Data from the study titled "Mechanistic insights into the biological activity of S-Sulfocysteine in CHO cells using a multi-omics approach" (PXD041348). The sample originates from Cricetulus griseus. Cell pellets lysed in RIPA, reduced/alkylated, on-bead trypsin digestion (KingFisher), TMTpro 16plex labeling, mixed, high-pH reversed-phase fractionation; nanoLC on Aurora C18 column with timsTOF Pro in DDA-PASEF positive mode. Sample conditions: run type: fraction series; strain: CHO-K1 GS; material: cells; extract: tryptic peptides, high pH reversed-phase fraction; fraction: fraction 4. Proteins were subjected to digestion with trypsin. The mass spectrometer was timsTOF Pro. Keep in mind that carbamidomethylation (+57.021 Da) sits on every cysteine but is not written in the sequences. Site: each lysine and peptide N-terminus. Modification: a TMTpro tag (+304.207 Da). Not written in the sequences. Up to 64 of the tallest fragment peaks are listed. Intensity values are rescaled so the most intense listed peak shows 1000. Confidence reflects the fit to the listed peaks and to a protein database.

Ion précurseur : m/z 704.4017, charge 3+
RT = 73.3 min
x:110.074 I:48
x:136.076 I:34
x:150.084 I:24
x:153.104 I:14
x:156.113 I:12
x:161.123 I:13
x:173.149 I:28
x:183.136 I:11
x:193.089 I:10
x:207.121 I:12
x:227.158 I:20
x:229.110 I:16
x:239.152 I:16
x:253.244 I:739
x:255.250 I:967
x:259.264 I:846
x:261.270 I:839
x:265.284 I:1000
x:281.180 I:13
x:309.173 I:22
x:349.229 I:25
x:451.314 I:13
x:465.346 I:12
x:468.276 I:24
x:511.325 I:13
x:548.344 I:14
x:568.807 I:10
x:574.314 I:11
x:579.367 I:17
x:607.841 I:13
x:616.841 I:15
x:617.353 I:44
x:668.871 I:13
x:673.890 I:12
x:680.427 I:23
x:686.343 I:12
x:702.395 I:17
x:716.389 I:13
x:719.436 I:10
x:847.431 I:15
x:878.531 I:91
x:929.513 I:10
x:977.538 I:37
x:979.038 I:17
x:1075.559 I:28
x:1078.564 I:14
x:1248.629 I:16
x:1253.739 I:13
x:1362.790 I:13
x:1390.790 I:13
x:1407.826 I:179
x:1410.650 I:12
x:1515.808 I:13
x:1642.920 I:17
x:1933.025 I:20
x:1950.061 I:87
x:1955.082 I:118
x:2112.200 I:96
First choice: YMSKDPTTQK
Confidence: 90%
Not ruled out: n/a
Theoretical neutral mass: 2110.1914 Da; Precursor error: -3.9 ppm; Bond coverage: 6 of 9; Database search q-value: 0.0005; Observed mass: 2110.183 Da; Order taken from the database: M2-S3, K4-D5, P6-T7
Ion assignments:
m/z 451.314: y1
m/z 579.367: y2
m/z 680.427: y3
m/z 878.531: y5
m/z 468.276: b1
m/z 686.343: b3
m/z 617.353: b5²⁺
m/z 716.389: b7²⁺
m/z 1407.826: y7-H2O
m/z 1515.808: b8-NH3
m/z 136.076: imm. Y